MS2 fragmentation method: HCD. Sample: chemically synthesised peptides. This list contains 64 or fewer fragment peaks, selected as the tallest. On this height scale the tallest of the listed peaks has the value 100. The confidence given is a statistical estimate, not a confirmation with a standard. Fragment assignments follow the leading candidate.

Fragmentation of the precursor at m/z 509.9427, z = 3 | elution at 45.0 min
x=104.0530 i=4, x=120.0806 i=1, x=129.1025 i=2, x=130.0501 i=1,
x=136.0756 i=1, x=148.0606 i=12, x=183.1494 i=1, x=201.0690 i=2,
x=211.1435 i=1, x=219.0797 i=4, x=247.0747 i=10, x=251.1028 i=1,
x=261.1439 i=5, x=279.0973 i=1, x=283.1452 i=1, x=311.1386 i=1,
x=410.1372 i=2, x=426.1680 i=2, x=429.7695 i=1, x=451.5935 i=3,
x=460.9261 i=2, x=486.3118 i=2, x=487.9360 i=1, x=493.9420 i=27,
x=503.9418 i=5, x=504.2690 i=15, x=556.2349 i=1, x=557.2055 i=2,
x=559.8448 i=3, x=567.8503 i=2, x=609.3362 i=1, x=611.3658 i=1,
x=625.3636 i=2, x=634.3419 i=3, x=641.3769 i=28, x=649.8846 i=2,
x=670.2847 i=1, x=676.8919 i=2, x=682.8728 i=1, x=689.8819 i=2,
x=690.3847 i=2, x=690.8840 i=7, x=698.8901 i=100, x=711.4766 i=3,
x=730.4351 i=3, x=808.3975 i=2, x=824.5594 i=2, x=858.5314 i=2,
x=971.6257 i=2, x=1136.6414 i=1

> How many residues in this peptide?
Peptide length = 12 residues.

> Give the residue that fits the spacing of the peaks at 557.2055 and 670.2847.
Difference 113.0792, in line with leucine or isoleucine (L/I) (residue mass 113.0841).

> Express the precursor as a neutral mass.
In daltons, 1526.806, from (m/z − 1.00728) × 3.

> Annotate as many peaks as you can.
148.0606 → y1
261.1439 → y2
730.4351 → y6
858.5314 → y7
429.7695 → y7++
486.3118 → y8++
559.8448 → y9++
641.3769 → y10++
698.8901 → y11++
247.0747 → b2
410.1372 → b3
557.2055 → b4
670.2847 → b5
634.3419 → b10++
690.8840 → b11++
130.0501 → y1-H2O
689.8819 → y11-H2O++
219.0797 → a2
503.9418 → parent-H2O+++
504.2690 → parent-NH3+++
251.1028 → internal DY-CO
279.0973 → internal DY
283.1452 → internal YF-CO
311.1386 → internal YF
426.1680 → internal DYF
104.0530 → imm. M
120.0806 → imm. F
136.0756 → imm. Y
690.3847 → y11-H2O++ isotope

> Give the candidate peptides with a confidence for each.
#1 MDYFIKDKLLLE: 99%